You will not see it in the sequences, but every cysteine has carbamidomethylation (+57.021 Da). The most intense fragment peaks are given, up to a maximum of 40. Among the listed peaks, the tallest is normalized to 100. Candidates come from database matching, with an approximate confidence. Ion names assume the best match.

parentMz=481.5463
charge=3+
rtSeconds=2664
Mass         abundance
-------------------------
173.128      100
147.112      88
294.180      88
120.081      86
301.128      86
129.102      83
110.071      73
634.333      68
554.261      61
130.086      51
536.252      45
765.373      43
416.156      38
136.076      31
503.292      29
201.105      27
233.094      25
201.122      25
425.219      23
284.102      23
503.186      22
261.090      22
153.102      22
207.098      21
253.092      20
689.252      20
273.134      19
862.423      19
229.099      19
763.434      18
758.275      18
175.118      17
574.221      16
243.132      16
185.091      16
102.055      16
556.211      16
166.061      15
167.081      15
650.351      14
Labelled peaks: 147.112 is y1 +K, 294.180 is y2 +F, 425.219 is y3 +M, 554.261 is y4 +E, 301.128 is b2 +YH, 416.156 is b3 +D, 503.186 is b4 +S, 574.221 is b5 +A, 689.252 is b6 +D, 129.102 is y1-H2O, 130.086 is y1-NH3, 536.252 is y4-H2O, 556.211 is b5-H2O, 758.275 is b7-H2O, 273.134 is a2, 173.128 is int(SI-CO), 201.122 is int(SI), 233.094 is int(EM-CO), 243.132 is int(IE), 253.092 is int(HD), 261.090 is int(EM), 102.055 is immonium E, 110.071 is immonium H, 120.081 is immonium F, 136.076 is immonium Y
ID: YHDSADSIEMFK
P(correct): 99%
PTMs: none
Molecular formula: C63H91N15O22S
Theoretical neutral mass: 1441.6184 Da
Matched intensity: 75%
Protein match: CMP/dCMP-type deaminase domain-containing protein (HMPREF9195_01814, A0AA87TEC7)
Measured neutral mass: 1441.617 Da
Residues whose order the peaks leave open: Y1-H2, S7-I8

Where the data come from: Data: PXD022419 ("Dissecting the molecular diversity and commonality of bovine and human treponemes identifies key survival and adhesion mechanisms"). Experimental condition: material: cell pellet. Protease for the digest: trypsin. Source instrument: Q Exactive.